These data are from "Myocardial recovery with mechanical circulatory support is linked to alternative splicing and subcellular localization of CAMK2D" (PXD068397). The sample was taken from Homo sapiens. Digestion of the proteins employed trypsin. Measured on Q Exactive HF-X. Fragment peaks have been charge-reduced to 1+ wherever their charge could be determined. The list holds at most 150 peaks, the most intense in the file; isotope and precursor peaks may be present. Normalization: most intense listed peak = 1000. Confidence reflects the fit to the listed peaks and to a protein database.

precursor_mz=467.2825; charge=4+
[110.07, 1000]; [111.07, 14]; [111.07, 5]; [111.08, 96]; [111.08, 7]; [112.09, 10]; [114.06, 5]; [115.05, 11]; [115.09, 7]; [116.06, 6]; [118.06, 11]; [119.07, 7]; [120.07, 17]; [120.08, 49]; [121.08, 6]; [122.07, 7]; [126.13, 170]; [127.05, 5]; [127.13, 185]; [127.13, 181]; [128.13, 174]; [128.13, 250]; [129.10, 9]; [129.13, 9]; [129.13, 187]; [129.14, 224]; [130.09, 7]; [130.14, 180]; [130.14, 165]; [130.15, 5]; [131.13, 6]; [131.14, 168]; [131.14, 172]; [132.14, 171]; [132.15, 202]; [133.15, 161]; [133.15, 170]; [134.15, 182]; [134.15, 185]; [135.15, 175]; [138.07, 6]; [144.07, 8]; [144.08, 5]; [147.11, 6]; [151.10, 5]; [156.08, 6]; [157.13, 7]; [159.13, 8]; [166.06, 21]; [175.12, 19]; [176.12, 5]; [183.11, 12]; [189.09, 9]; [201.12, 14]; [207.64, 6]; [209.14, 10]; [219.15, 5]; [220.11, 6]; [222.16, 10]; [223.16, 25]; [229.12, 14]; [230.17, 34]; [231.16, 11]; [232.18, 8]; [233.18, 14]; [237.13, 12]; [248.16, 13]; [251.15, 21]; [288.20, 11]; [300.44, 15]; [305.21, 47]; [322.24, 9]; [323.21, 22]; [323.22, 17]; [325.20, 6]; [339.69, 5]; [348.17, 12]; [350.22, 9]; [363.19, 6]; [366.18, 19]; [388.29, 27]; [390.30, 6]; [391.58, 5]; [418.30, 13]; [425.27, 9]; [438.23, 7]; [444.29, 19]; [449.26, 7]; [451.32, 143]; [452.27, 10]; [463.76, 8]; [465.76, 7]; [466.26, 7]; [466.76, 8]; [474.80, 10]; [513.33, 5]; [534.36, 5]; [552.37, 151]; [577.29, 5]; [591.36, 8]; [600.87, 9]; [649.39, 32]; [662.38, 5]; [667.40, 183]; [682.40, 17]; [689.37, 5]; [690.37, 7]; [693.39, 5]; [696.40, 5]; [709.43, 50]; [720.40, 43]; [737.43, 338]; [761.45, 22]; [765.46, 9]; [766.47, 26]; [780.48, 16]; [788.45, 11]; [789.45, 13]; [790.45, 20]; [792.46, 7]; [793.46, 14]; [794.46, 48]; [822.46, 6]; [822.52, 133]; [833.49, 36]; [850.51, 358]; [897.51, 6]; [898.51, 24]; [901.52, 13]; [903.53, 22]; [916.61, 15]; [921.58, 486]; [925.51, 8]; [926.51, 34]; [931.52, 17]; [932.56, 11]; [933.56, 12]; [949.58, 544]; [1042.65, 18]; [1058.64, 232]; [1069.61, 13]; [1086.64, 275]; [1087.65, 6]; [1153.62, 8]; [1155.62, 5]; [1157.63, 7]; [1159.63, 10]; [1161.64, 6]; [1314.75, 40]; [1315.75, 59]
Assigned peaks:
y1: 451.32
y2: 552.37
y3: 667.40
y4: 780.48
b1^2+: 231.16
b3: 737.43
b4: 850.51
b5: 949.58
b6: 1086.64
b8: 1314.75
y2-H2O: 534.36
y3-H2O: 649.39
y3-H2O^2+: 325.20
b2-NH3: 591.36
b3-NH3: 720.40
b4-NH3: 833.49
b5-NH3: 932.56
b6-NH3: 1069.61
a3: 709.43
a4: 822.52
a5: 921.58
a6: 1058.64
prec^2+: 933.56
internal-ID-CO: 201.12
internal-VH-CO: 209.14
internal-HI-CO: 223.16
internal-ID: 229.12
internal-VH: 237.13
internal-HI: 251.15
internal-LVH: 350.22
internal-HID: 366.18
immonium H: 110.07
immonium R-NH3: 112.09
immonium F: 120.08
whole tag: 305.21
reporter ion: 126.13
reporter ion: 127.13
reporter ion: 127.13
reporter ion: 128.13
reporter ion: 128.13
reporter ion: 129.13
reporter ion: 129.13
reporter ion: 129.14
reporter ion: 130.14
reporter ion: 130.14
reporter ion: 130.15
reporter ion: 131.13
reporter ion: 131.14
reporter ion: 131.14
reporter ion: 132.14
reporter ion: 132.15
reporter ion: 133.15
reporter ion: 133.15
reporter ion: 134.15
reporter ion: 134.15
reporter ion: 135.15
immonium H isotope: 111.08
immonium F isotope: 121.08
b6 isotope: 1087.65
b8 isotope: 1315.75
Candidates: {"[TMTpro]-RFELVHIDTK[TMTpro]": "confident"}
Modified residues: a TMTpro tag on the N-terminus and a TMTpro tag on K10
Formula: C73[13C]14H142N18[15N]4O22
Matched intensity: 89%
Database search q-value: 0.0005
Species: Homo sapiens
Measured neutral mass: 1865.101 Da
Stretches of unproven order: F2-E3